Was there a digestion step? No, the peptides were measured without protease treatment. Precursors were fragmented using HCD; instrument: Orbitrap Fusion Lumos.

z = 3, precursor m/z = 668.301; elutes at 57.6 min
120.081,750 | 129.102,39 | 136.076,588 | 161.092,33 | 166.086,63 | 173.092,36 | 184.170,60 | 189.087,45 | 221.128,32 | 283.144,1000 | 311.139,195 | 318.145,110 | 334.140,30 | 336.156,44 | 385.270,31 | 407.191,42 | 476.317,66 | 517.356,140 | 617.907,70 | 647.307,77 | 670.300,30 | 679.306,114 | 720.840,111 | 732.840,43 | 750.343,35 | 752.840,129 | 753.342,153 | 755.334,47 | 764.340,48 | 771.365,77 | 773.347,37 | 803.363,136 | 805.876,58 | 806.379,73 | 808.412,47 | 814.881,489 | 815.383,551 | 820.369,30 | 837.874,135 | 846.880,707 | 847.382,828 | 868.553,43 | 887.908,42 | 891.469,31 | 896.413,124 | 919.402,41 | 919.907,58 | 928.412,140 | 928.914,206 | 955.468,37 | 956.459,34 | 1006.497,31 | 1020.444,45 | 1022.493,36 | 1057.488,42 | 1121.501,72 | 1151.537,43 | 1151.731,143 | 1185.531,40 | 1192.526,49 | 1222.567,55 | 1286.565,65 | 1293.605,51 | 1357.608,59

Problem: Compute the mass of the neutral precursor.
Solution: It is 2001.881 Da, since (m/z − 1.00728) × 3 gives that value.

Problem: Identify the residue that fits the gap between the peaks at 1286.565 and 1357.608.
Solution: That is a gap of 71.043, so it matches alanine (A) (residue mass 71.037).

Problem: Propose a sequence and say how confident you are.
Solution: {"FYSTFATDDRKEGM(+15.99)TAF": "secure"}

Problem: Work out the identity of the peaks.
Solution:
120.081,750 [imm F] | 129.102,39 [?] | 136.076,588 [imm Y] | 161.092,33 [internal ST-CO] | 166.086,63 [y1] | 173.092,36 [internal AT] | 184.170,60 [?] | 189.087,45 [internal ST] | 221.128,32 [?] | 283.144,1000 [a2] | 311.139,195 [b2] | 318.145,110 [internal STF-H2O] | 334.140,30 [?] | 336.156,44 [internal STF] | 385.270,31 [?] | 407.191,42 [internal STFA] | 476.317,66 [?] | 517.356,140 [?] | 617.907,70 [?] | 647.307,77 [y12-CH4SO²⁺] | 670.300,30 [y12-H2O²⁺] | 679.306,114 [y12²⁺] | 720.840,111 [y13-CH4SO²⁺] | 732.840,43 [?] | 750.343,35 [?] | 752.840,129 [y13²⁺] | 753.342,153 [y13²⁺+i] | 755.334,47 [?] | 764.340,48 [?] | 771.365,77 [y14-CH4SO²⁺] | 773.347,37 [?] | 803.363,136 [y14²⁺] | 805.876,58 [?] | 806.379,73 [?] | 808.412,47 [?] | 814.881,489 [y15-CH4SO²⁺] | 815.383,551 [y15-CH4SO²⁺+i] | 820.369,30 [?] | 837.874,135 [y15-H2O²⁺] | 846.880,707 [y15²⁺] | 847.382,828 [y15²⁺+i] | 868.553,43 [?] | 887.908,42 [?] | 891.469,31 [y8-CH4SO] | 896.413,124 [y16-CH4SO²⁺] | 919.402,41 [b16²⁺] | 919.907,58 [y16-NH3²⁺] | 928.412,140 [y16²⁺] | 928.914,206 [y16²⁺+i] | 955.468,37 [y8] | 956.459,34 [?] | 1006.497,31 [y9-CH4SO] | 1020.444,45 [?] | 1022.493,36 [?] | 1057.488,42 [?] | 1121.501,72 [?] | 1151.537,43 [?] | 1151.731,143 [?] | 1185.531,40 [?] | 1192.526,49 [?] | 1222.567,55 [y11-CH4SO] | 1286.565,65 [y11] | 1293.605,51 [y12-CH4SO] | 1357.608,59 [y12]

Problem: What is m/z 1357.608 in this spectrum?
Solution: m/z 1357.608 represents y12, namely the last 12 residues (ATDDRKEGMTAF), charge 1+.

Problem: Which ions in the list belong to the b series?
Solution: b2 and b16.